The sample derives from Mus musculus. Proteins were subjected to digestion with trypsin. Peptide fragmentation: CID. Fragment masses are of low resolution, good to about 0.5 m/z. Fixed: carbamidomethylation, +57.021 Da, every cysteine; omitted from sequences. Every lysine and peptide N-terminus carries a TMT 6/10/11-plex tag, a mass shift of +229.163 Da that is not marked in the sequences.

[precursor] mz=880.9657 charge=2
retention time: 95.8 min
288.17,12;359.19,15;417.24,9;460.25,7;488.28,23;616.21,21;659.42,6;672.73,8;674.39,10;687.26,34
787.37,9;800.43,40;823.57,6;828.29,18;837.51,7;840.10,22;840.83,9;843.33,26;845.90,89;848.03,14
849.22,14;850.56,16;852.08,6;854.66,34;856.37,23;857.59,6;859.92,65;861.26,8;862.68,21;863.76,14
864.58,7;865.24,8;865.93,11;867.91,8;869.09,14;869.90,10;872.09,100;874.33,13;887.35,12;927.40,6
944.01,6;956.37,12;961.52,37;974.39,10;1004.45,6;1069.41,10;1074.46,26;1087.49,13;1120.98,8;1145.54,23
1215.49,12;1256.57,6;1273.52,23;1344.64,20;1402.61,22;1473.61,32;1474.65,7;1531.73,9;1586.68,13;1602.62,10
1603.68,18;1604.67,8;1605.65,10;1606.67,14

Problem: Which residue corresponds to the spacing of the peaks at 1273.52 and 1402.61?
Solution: A gap of 129.09 fits glutamate (E), residue mass 129.04.

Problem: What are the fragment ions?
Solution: y(2) at 288.17; y(3) at 417.24; y(5) at 674.39; y(6) at 787.37; y(7) at 874.33; y(8) at 961.52; y(9) at 1074.46; y(10) at 1145.54; y(11) at 1273.52; y(12) at 1402.61; b(1) at 359.19; b(2) at 488.28; b(3) at 616.21; b(4) at 687.26; b(5) at 800.43; b(6) at 887.35; b(7) at 974.39; b(8) at 1087.49; b(9) at 1215.49; b(10) at 1344.64; b(11) at 1473.61; b(12) at 1586.68; y(7)-H2O at 856.37; y(11)-NH3 at 1256.57; b(7)-H2O at 956.37; b(8)-H2O at 1069.41; a(2) at 460.25; a(4) at 659.42; parent-H2O++ at 872.09; b(11) isotope at 1474.65

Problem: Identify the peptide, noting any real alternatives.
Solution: EEQALSSLQEELR (confidence 99%)

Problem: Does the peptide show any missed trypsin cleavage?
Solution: None.

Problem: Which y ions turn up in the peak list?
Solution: y2, y3, y5, y6, y7, y8, y9, y10, y11 and y12.

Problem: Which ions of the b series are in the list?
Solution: b1, b2, b3, b4, b5, b6, b7, b8, b9, b10, b11 and b12.

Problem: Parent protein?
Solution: Cell cycle progression protein 1 (Ccpg1, Q640L3), residues 316 to 328.